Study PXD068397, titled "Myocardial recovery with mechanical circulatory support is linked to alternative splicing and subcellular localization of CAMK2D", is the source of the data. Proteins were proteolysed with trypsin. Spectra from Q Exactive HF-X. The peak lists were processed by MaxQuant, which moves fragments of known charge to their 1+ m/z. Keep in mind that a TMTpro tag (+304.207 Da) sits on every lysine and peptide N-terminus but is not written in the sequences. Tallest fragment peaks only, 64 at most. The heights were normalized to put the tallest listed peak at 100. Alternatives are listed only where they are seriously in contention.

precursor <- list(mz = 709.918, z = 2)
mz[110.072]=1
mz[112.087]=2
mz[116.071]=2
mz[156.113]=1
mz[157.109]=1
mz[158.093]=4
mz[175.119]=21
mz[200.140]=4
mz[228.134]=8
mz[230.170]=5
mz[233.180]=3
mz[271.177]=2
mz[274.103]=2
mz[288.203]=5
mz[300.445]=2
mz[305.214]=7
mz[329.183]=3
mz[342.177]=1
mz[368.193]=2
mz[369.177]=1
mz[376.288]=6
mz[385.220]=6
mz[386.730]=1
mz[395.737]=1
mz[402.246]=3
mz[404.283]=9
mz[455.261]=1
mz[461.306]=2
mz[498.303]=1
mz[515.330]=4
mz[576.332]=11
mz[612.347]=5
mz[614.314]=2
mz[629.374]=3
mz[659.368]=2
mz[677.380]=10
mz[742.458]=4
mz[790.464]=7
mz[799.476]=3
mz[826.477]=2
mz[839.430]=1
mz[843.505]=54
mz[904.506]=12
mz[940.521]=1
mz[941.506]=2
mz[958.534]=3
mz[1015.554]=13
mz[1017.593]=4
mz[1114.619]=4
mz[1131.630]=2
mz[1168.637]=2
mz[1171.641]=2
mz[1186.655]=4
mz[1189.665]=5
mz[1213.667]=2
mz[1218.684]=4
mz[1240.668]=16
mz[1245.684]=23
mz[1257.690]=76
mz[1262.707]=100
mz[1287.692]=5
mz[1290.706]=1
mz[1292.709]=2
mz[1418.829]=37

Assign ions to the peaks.
Imm-R-NH3 112.087, y1-H2O 157.109, y1-NH3 158.093, y1 175.119, y2-NH3 271.177, internal GDT 274.103, y2 288.203, tag ion 305.214, internal TLN 329.183, internal NLN 342.177, a1 376.288, y3-NH3 385.220, y3 402.246, b1 404.283, internal LNLN 455.261, b2 461.306, y4-NH3 498.303, y4 515.330, b3 576.332, y5-NH3 612.347, y5 629.374, b4-H2O 659.368, b4 677.380, y6 742.458, b5 790.464, y7-NH3 826.477, y7 843.505, b6 904.506, y8-H2O 940.521, y8-NH3 941.506, y8 958.534, y9 1015.554, b7 1017.593, b8 1131.630, precursor 1418.829

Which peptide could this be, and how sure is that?
VGDTLNLNLR - very high

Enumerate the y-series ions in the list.
y1, y2, y3, y4, y5, y6, y7, y8 and y9.